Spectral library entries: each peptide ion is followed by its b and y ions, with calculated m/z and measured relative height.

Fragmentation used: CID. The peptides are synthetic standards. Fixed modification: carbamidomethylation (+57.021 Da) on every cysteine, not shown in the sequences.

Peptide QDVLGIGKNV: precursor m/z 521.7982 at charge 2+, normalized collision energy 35
<peaks>
232.129/5 <y(2)>
244.093/4 <b(2)>
343.161/10 <b(3)>
360.224/3 <y(3)>
400.255/4 <y(8)²⁺>
417.246/46 <y(4)>
456.245/8 <b(4)>
457.769/6 <y(9)²⁺>
463.259/19 <b(9)²⁺>
513.267/100 <b(5)>
530.330/4 <y(5)>
587.351/27 <y(6)>
626.351/10 <b(6)>
683.372/2 <b(7)>
700.435/13 <y(7)>
799.504/4 <y(8)>
811.467/7 <b(8)>
925.510/1 <b(9)>
</peaks>

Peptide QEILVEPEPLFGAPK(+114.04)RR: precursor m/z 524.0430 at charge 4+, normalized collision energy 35
<peaks>
385.896/32 <y(9)³⁺>
399.738/1 <y(6)²⁺>
461.261/100 <y(11)³⁺>
473.272/3 <y(7)²⁺>
484.277/6 <b(4)>
504.276/4 <y(12)³⁺>
578.341/29 <y(9)²⁺>
583.345/11 <b(5)>
642.862/1 <y(10)²⁺>
655.702/1 <y(16)³⁺>
691.389/61 <y(11)²⁺>
712.388/19 <b(6)>
938.483/3 <b(8)>
</peaks>

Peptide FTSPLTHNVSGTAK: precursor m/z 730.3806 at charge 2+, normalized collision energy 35
<peaks>
319.198/1 <y(3)>
376.219/3 <y(4)>
457.738/6 <y(9)²⁺>
463.251/11 <y(5)>
514.280/4 <y(10)²⁺>
546.292/2 <b(5)>
562.807/100 <y(11)²⁺>
606.323/78 <y(12)²⁺>
657.328/10 <b(13)²⁺>
676.362/17 <y(7)>
784.399/4 <b(7)>
813.421/27 <y(8)>
898.442/3 <b(8)>
914.469/30 <y(9)>
997.510/8 <b(9)>
1027.553/5 <y(10)>
1084.542/4 <b(10)>
1124.606/24 <y(11)>
1141.564/1 <b(11)>
1211.638/7 <y(12)>
1242.611/3 <b(12)>
1313.648/6 <b(13)>
</peaks>

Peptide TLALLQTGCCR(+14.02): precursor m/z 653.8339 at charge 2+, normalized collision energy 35
<peaks>
189.135/2 <y(1)>
215.139/11 <b(2)>
286.176/26 <b(3)>
334.136/1 <y(5)²⁺>
349.165/7 <y(2)>
398.165/3 <y(6)²⁺>
399.260/28 <b(4)>
454.707/4 <y(7)²⁺>
509.196/19 <y(3)>
511.250/13 <y(8)²⁺>
512.344/41 <b(5)>
546.768/39 <y(9)²⁺>
566.217/73 <y(4)>
603.310/9 <y(10)²⁺>
640.403/26 <b(6)>
667.265/76 <y(5)>
741.451/28 <b(7)>
795.324/100 <y(6)>
798.472/5 <b(8)>
908.408/59 <y(7)>
958.503/5 <b(9)>
1021.492/20 <y(8)>
1092.529/14 <y(9)>
1118.533/5 <b(10)>
</peaks>

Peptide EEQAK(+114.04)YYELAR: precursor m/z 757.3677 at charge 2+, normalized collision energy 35
<peaks>
246.156/10 <y(2)>
350.667/1 <b(5)²⁺>
359.240/20 <y(3)>
387.151/3 <b(3)>
407.708/1 <y(6)²⁺>
458.188/2 <b(4)>
488.283/31 <y(4)>
528.777/6 <y(7)²⁺>
564.296/10 <y(8)²⁺>
628.325/13 <y(9)²⁺>
651.346/53 <y(5)>
692.846/6 <y(10)²⁺>
700.326/42 <b(5)>
814.409/100 <y(6)>
863.389/8 <b(6)>
1026.453/7 <b(7)>
1056.547/27 <y(7)>
1127.584/22 <y(8)>
1155.495/5 <b(8)>
1255.643/3 <y(9)>
1268.579/7 <b(9)>
1339.616/7 <b(10)>
</peaks>

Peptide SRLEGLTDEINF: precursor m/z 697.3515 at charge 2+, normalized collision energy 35
<peaks>
244.140/3 <b(2)>
280.129/36 <y(2)>
357.224/4 <b(3)>
393.213/8 <y(3)>
436.727/1 <b(8)²⁺>
486.267/19 <b(4)>
501.249/17 <b(9)²⁺>
522.256/4 <y(4)>
543.289/4 <b(5)>
557.791/21 <b(10)²⁺>
614.812/71 <b(11)²⁺>
637.283/7 <y(5)>
656.373/49 <b(6)>
738.330/20 <y(6)>
757.420/22 <b(7)>
851.415/2 <y(7)>
872.447/15 <b(8)>
908.436/8 <y(8)>
1001.490/37 <b(9)>
1037.479/2 <y(9)>
1114.574/100 <b(10)>
1150.563/3 <y(10)>
1228.617/5 <b(11)>
</peaks>

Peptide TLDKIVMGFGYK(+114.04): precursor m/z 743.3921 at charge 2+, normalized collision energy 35
<peaks>
215.139/1 <b(2)>
261.156/34 <y(1)>
330.166/3 <b(3)>
335.710/1 <b(6)²⁺>
401.231/1 <b(7)²⁺>
424.219/17 <y(2)>
458.261/6 <b(4)>
481.241/56 <y(3)>
514.765/3 <y(8)²⁺>
531.786/2 <b(10)²⁺>
571.345/27 <b(5)>
578.813/5 <y(9)²⁺>
613.318/2 <b(11)²⁺>
628.309/18 <y(4)>
636.326/13 <y(10)²⁺>
670.413/75 <b(6)>
685.330/100 <y(5)>
692.868/8 <y(11)²⁺>
801.454/76 <b(7)>
816.371/74 <y(6)>
858.475/11 <b(8)>
915.439/28 <y(7)>
1005.544/60 <b(9)>
1028.523/10 <y(8)>
1062.565/13 <b(10)>
1156.618/3 <y(9)>
1225.629/30 <b(11)>
1271.645/7 <y(10)>
</peaks>

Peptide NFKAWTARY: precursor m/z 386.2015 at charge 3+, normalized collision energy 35
<peaks>
182.081/5 <y(1)>
205.113/2 <y(3)²⁺>
255.637/8 <y(4)²⁺>
262.119/5 <b(2)>
324.169/6 <b(5)²⁺>
338.182/3 <y(2)>
348.677/2 <y(5)²⁺>
374.692/100 <b(6)²⁺>
409.219/19 <y(3)>
410.211/4 <b(7)²⁺>
448.243/23 <y(7)²⁺>
461.251/1 <b(4)>
488.262/11 <b(8)²⁺>
510.267/12 <y(4)>
521.777/17 <y(8)²⁺>
647.330/1 <b(5)>
</peaks>

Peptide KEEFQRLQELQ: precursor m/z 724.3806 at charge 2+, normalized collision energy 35
<peaks>
258.145/3 <b(2)>
260.160/4 <y(2)>
387.187/2 <b(3)>
389.203/2 <y(3)>
457.756/1 <y(7)²⁺>
517.262/3 <y(4)>
530.283/8 <b(8)²⁺>
534.256/2 <b(4)>
594.804/28 <b(9)²⁺>
595.812/2 <y(9)²⁺>
630.346/2 <y(5)>
651.346/100 <b(10)²⁺>
660.333/5 <y(10)²⁺>
662.314/2 <b(5)>
786.447/9 <y(6)>
818.416/7 <b(6)>
914.505/9 <y(7)>
931.500/14 <b(7)>
1059.558/16 <b(8)>
1061.574/13 <y(8)>
1188.601/11 <b(9)>
1190.616/13 <y(9)>
1301.685/12 <b(10)>
1319.659/13 <y(10)>
</peaks>

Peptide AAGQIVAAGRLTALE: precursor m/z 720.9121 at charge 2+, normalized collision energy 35
<peaks>
261.145/16 <y(2)>
328.162/5 <b(4)>
332.182/12 <y(3)>
433.229/9 <y(4)>
441.246/11 <b(5)>
448.259/2 <b(10)²⁺>
504.801/2 <b(11)²⁺>
540.314/20 <b(6)>
546.313/19 <y(5)>
555.325/22 <b(12)²⁺>
590.844/85 <b(13)²⁺>
611.351/32 <b(7)>
647.385/100 <b(14)²⁺>
649.875/3 <y(13)²⁺>
682.388/27 <b(8)>
702.414/12 <y(6)>
739.410/6 <b(9)>
759.436/47 <y(7)>
830.473/25 <y(8)>
895.511/18 <b(10)>
901.510/45 <y(9)>
1000.579/35 <y(10)>
1008.595/25 <b(11)>
1109.643/65 <b(12)>
1113.663/10 <y(11)>
1180.680/47 <b(13)>
1293.764/2 <b(14)>
</peaks>

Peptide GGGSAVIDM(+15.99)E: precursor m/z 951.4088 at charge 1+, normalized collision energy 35
<peaks>
295.096/16 <y(2)>
330.141/4 <b(5)>
410.123/31 <y(3)>
429.209/32 <b(6)>
523.207/100 <y(4)>
542.293/96 <b(7)>
622.275/78 <y(5)>
657.320/70 <b(8)>
693.312/20 <y(6)>
780.344/15 <y(7)>
804.356/85 <b(9)>
837.366/31 <y(8)>
894.387/2 <y(9)>
</peaks>